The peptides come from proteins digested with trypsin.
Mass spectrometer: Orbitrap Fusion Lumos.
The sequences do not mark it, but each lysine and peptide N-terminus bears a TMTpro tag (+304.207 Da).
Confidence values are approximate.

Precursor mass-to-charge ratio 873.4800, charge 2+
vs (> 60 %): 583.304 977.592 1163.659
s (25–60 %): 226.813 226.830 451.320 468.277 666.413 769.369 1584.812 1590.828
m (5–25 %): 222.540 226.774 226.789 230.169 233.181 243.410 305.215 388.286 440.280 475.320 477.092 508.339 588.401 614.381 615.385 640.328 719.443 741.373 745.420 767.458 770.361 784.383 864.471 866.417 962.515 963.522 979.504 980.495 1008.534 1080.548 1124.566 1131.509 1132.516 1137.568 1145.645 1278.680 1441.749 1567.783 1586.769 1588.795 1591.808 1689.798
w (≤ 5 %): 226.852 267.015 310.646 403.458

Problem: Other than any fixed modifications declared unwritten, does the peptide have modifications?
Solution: Yes, it bears deamidation on N2.

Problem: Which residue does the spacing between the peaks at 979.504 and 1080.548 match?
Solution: A gap of 101.044 fits threonine (T), residue mass 101.048.

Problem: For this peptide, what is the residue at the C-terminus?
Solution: K, lysine.

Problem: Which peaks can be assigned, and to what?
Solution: {"tag ion": 305.215, "a1": 440.280, "y1": 451.320, "b1": 468.277, "y2": 508.339, "b2": 583.304, "b3": 640.328, "y4": 666.413, "a4": 741.373, "y5": 767.458, "b4": 769.369, "p-H2O 2+": 864.471, "b5": 866.417, "y7": 977.592, "b6": 979.504, "b7": 1080.548, "b8": 1137.568, "y9-H2O": 1145.645, "y9": 1163.659, "y10": 1278.680}

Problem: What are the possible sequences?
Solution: YN(deam)GEPLTGTGK
Estimated confidence: 99%
Alternative assignments: nothing close

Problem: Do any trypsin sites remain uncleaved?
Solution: Zero missed sites.

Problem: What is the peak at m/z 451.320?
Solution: m/z 451.320 is y1: the last residue (K), charge 1+.

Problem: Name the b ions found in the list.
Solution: b1, b2, b3, b4, b5, b6, b7 and b8.

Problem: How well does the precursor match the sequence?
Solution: From the calculated m/z, 873.4819, an error of -2.2 ppm follows.